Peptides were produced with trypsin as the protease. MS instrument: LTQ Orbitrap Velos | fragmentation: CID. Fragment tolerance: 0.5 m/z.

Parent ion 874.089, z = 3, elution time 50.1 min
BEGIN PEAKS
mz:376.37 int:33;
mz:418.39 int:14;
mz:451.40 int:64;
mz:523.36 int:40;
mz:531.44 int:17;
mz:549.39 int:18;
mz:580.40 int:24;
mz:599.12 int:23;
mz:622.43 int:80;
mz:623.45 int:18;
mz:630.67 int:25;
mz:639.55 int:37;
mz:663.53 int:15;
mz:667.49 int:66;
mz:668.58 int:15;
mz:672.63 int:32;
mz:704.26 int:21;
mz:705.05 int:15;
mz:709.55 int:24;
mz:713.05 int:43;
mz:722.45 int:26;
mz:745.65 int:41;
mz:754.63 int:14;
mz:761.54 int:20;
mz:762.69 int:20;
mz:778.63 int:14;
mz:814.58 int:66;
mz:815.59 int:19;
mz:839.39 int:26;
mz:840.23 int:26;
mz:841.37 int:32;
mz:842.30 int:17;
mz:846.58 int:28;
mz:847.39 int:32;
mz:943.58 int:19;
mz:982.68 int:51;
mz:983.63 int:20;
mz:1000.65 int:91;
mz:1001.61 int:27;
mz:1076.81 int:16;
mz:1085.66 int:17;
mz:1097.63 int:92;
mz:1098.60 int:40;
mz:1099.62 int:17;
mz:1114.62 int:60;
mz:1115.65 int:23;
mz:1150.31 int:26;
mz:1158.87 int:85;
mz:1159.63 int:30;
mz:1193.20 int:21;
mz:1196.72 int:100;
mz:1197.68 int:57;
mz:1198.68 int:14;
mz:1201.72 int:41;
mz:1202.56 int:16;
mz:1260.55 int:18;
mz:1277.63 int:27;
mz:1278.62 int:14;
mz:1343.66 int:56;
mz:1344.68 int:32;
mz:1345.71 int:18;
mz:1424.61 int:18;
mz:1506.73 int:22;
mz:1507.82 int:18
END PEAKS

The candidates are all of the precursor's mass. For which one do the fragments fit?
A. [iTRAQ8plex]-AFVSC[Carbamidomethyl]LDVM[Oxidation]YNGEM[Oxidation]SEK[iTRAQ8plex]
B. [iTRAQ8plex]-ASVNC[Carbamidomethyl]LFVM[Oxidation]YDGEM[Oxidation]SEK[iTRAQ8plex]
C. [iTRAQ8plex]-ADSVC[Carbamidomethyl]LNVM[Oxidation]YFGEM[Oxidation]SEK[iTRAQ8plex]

Result: A, [iTRAQ8plex]-AFVSC[Carbamidomethyl]LDVM[Oxidation]YNGEM[Oxidation]SEK[iTRAQ8plex].

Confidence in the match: very strong
Fragment assignments:
  376.37 b1
  451.40 y1
  523.36 b2
  580.40 y2
  599.12 b8^2
  622.43 b3
  623.45 b3+i
  639.55 y8^2
  663.53 b9-18^2
  667.49 y3
  668.58 y3+i
  672.63 b9^2
  709.55 b4
  713.05 y9^2
  762.69 y10^2
  814.58 y4
  815.59 y4+i
  839.39 b12^2
  943.58 y5
  982.68 b6
  983.63 b6+i
  1000.65 y6
  1001.61 y6+i
  1085.66 b16^2
  1097.63 b7
  1098.60 b7+i
  1114.62 y7
  1115.65 y7+i
  1196.72 b8
  1197.68 b8+i
  1277.63 y8
  1278.62 y8+i
  1343.66 b9
  1344.68 b9+i
  1424.61 y9
  1506.73 b10 or y10-17